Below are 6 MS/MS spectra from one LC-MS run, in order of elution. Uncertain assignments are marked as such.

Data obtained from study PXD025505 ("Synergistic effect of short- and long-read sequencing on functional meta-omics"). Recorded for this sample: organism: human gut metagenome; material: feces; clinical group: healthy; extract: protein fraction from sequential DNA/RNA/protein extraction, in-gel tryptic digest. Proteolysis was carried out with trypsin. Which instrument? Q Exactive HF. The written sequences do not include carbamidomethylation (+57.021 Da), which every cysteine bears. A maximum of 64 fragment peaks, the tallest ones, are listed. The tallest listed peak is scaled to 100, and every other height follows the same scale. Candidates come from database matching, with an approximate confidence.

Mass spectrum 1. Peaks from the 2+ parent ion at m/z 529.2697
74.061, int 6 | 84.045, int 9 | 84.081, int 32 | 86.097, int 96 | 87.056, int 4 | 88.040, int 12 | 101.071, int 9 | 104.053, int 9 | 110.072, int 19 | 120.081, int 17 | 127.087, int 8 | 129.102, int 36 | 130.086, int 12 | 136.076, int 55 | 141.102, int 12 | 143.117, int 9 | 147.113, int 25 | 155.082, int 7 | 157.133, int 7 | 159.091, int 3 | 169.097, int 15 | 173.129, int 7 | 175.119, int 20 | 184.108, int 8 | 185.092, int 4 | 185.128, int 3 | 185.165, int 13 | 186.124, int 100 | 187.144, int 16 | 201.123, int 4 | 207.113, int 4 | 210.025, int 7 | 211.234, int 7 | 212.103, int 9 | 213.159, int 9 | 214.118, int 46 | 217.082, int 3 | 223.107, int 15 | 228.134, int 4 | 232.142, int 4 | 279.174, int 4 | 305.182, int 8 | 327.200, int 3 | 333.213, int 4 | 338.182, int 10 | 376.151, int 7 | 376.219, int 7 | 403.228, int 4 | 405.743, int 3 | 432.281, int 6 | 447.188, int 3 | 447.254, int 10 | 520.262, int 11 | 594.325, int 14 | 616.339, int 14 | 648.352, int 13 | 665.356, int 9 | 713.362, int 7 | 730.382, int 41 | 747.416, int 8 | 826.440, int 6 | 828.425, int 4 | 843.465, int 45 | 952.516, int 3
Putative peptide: QTYAFAAGTK
Reliability: 99%
Mods: none; Error: +0.8 ppm; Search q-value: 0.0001
What each peak is: 147.113 y1; 305.182 y3; 376.219 y4; 447.254 y5; 594.325 y6; 665.356 y7; 828.425 y8; 129.102 y1-H2O; 130.086 y1-NH3; 212.103 b2-H2O; 376.151 b3-NH3; 447.188 b4-NH3; 101.071 a1; 520.262 parent-H2O++; 74.061 T immonium; 84.045 Q-NH3 immonium; 84.081 K-NH3 immonium; 120.081 F immonium; 136.076 Y immonium

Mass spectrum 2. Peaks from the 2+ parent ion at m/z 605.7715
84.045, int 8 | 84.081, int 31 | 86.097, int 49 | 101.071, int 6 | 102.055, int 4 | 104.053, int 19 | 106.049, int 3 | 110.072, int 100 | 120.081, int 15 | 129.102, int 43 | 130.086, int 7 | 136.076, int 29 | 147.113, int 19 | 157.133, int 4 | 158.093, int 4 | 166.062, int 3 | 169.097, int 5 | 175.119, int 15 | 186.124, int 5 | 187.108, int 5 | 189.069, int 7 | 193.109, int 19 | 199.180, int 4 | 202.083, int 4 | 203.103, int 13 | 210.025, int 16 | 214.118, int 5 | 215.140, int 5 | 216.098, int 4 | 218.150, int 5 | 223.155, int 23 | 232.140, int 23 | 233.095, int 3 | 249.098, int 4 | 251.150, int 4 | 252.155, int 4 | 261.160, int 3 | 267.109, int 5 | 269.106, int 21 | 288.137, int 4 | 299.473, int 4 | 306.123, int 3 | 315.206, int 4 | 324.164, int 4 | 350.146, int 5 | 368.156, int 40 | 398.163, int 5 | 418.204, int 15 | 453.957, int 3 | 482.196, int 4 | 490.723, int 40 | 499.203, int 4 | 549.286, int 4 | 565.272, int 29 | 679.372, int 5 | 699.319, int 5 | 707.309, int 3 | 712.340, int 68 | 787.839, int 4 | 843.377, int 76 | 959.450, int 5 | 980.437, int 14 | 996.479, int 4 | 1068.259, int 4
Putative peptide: TEHMFFGEGR
Reliability: 99%
Mods: none; Error: +3.9 ppm; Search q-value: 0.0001
What each peak is: 175.119 y1; 232.140 y2; 418.204 y4; 565.272 y5; 712.340 y6; 843.377 y7; 980.437 y8; 490.723 y8++; 368.156 b3; 158.093 y1-NH3; 350.146 b3-H2O; 203.103 a2; 249.098 int. EH-H2O; 267.109 int. EH; 269.106 int. HM; 84.045 E-H2O immonium; 102.055 E immonium; 104.053 M immonium; 110.072 H immonium; 120.081 F immonium

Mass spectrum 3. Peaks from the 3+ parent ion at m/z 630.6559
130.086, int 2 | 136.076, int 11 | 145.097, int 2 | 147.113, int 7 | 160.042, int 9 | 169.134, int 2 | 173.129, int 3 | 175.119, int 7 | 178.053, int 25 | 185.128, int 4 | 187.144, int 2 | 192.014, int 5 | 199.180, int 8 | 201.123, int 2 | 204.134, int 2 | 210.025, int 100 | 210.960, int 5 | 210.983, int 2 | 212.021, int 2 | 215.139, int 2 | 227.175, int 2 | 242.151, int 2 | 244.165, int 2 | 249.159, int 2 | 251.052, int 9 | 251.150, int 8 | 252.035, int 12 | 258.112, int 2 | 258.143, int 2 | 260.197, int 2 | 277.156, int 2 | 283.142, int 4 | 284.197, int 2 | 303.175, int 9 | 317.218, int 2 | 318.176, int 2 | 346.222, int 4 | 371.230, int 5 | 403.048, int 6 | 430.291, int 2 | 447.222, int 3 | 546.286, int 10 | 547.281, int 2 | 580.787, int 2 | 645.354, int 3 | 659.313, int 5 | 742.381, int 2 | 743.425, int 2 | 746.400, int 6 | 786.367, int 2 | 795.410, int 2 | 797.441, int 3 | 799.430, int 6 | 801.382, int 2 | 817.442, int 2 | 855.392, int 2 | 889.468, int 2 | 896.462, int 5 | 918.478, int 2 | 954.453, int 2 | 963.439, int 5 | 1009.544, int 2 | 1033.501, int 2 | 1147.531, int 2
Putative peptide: AGEDVKDASVTATVVENGK
Reliability: 90%
Mods: none; Error: +4.3 ppm; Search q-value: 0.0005
What each peak is: 147.113 y1; 204.134 y2; 318.176 y3; 447.222 y4; 546.286 y5; 645.354 y6; 746.400 y7; 817.442 y8; 918.478 y9; 258.112 b3; 786.367 b8; 130.086 y1-NH3; 799.430 y8-H2O; 855.392 b9-H2O; 954.453 b10-H2O

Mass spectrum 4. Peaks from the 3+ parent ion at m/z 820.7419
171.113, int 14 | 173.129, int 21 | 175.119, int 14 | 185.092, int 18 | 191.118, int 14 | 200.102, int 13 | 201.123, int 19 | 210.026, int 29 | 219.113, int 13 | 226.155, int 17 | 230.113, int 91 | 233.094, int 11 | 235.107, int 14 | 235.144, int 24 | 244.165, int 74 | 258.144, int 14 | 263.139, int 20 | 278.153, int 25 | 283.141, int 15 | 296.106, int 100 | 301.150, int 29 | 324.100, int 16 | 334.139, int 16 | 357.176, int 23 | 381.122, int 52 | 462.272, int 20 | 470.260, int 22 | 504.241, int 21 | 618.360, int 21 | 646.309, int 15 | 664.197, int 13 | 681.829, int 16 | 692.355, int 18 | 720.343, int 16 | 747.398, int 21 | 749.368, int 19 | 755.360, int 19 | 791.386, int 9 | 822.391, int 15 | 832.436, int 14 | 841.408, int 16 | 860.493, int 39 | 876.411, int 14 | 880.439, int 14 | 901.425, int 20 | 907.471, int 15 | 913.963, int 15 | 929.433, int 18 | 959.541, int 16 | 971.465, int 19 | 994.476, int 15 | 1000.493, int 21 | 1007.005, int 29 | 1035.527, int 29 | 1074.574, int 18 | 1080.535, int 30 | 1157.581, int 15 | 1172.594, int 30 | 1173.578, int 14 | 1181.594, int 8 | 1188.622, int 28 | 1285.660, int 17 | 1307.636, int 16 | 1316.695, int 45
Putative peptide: TGAAFADYGAHLIHGAANAMYLPK
Reliability: 60%
Alternative assignments: TGAAFADYGAHIIHGAANAMYLPK 30%
Mass alone cannot separate the I and L versions.
What each peak is for the first candidate: 244.165 y2; 907.471 y8; 1035.527 y10; 1172.594 y11; 1285.660 y12; 832.436 y16++; 913.963 y17++; 1007.005 y19++; 1080.535 y20++; 230.113 b3; 301.150 b4; 226.155 y2-H2O; 283.141 b4-H2O; 200.102 int. GAA; 334.139 int. FAD

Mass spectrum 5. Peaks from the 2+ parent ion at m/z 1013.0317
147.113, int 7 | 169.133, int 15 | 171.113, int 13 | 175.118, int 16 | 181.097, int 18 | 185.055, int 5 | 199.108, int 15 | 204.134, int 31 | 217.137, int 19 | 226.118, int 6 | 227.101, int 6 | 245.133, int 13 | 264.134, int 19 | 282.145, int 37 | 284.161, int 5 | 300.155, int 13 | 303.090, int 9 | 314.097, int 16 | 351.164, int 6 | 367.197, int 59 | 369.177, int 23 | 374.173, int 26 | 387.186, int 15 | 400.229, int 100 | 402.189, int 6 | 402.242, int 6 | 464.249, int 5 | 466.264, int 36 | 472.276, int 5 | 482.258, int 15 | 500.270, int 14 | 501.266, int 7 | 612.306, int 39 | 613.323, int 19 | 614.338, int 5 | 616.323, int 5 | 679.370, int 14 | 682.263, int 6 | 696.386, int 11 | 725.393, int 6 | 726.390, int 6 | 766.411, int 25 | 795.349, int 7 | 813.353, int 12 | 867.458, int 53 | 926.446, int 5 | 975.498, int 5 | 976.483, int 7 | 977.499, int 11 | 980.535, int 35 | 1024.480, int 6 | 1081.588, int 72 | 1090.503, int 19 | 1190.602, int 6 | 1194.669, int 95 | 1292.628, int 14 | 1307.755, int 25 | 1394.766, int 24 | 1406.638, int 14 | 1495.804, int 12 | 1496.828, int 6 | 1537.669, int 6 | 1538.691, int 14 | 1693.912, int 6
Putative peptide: DSEPTTSILTITSNVVYGK
Reliability: 90%
Mods: none; Error: +8.6 ppm; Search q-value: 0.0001
What each peak is: 147.113 y1; 204.134 y2; 367.197 y3; 466.264 y4; 679.370 y6; 766.411 y7; 867.458 y8; 980.535 y9; 1081.588 y10; 1194.669 y11; 1307.755 y12; 1693.912 y16; 482.258 y9-NH3++; 185.055 b2-H2O; 314.097 b3-H2O; 813.353 b8-H2O; 926.446 b9-H2O; 171.113 int. PT-CO; 181.097 int. PT-H2O; 199.108 int. PT; 227.101 int. EP; 282.145 int. PTT-H2O; 300.155 int. PTT; 387.186 int. PTTS; 500.270 int. PTTSI

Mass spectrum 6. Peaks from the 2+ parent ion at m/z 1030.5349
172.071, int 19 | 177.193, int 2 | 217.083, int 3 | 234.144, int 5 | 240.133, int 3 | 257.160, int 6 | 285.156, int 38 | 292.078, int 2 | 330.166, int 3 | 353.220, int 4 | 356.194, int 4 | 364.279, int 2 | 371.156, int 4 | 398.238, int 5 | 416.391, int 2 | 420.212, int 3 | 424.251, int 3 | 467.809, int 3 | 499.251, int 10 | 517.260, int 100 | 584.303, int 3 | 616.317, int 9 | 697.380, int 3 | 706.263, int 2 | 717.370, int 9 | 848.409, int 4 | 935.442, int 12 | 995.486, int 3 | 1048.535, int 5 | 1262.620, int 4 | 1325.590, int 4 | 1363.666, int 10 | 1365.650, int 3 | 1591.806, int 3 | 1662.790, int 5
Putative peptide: GNLIADITDVLSMTVPGESK
Reliability: 99%
Mods: none; Error: +2.2 ppm; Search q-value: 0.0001
What each peak is: 234.144 y2; 420.212 y4; 517.260 y5; 717.370 y7; 848.409 y8; 935.442 y9; 1048.535 y10; 1262.620 y12; 1363.666 y13; 1591.806 y15; 172.071 b2; 285.156 b3; 398.238 b4; 584.303 b6; 697.380 b7; 499.251 y5-H2O; 995.486 b10-NH3; 257.160 a3; 217.083 int. TD; 330.166 int. DIT; 371.156 int. PGES